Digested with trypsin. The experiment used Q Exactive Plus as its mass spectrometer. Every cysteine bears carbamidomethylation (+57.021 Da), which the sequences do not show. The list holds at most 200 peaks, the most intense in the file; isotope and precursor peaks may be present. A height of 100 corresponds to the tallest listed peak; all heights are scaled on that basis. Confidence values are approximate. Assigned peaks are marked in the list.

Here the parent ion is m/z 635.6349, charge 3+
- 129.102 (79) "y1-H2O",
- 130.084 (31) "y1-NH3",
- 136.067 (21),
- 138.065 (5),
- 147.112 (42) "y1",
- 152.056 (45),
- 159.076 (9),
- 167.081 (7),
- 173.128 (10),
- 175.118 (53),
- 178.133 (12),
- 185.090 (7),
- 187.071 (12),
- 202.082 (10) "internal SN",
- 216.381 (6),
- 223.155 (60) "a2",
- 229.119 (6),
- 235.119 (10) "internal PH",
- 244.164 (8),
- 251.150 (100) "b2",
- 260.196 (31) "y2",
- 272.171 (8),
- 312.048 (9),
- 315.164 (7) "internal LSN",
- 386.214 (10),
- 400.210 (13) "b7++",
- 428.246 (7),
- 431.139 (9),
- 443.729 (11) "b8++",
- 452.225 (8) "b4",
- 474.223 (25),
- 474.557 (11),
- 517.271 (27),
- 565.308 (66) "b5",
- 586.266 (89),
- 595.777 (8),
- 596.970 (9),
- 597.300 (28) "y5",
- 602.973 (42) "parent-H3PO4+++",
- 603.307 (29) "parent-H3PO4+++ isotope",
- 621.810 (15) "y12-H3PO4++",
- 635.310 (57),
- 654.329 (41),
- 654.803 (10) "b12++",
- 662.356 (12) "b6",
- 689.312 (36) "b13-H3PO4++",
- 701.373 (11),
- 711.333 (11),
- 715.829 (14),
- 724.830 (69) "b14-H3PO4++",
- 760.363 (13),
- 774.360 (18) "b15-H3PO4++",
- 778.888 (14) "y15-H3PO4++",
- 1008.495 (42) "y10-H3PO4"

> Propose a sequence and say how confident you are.
HLSNLPHSGYSDS[Phospho]AVLK
Confidence: 95%

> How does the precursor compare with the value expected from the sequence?
The calculated m/z is 635.6349, so the error is 0.0 ppm.

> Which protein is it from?
Matrin-3 (MATR3, P43243), residues 499 to 515.